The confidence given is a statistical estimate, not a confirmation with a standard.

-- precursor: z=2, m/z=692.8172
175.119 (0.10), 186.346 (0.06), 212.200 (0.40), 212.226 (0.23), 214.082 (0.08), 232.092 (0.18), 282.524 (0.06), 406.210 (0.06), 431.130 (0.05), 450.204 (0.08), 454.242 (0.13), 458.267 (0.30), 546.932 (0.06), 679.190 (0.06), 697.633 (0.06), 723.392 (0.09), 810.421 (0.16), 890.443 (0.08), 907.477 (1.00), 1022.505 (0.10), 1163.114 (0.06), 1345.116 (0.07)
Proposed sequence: SGSMDPSGAHPSVR
How sure: near certain
Modifications: none
Elemental formula: C55H89N19O21S
Share of listed intensity explained: 55%
Source protein: KH domain-containing, RNA-binding, signal transduction-associated protein 1 (KHDRBS1, Q07666)
Location: 18-31
Observed mass: 1383.620 Da
Peak labels: y1 (175.119), y7 (723.392), y8 (810.421), y9 (907.477), y9²⁺ (454.242), y10 (1022.505), b3 (232.092), y9-NH3 (890.443), b3-H2O (214.082)

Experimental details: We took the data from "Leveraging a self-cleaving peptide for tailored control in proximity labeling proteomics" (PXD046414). The origin of the sample is Homo sapiens. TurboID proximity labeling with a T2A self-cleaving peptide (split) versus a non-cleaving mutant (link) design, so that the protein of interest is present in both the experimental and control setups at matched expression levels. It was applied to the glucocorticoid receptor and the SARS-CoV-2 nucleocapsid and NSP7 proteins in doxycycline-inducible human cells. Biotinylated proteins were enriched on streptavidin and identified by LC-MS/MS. Sample conditions: material: cells; extract: streptavidin pull-down of biotinylated proteins. The digest was prepared with trypsin. Instrument used: Q Exactive HF. Processing: isotope clusters collapsed and converted to charge 1; other peaks left as measured.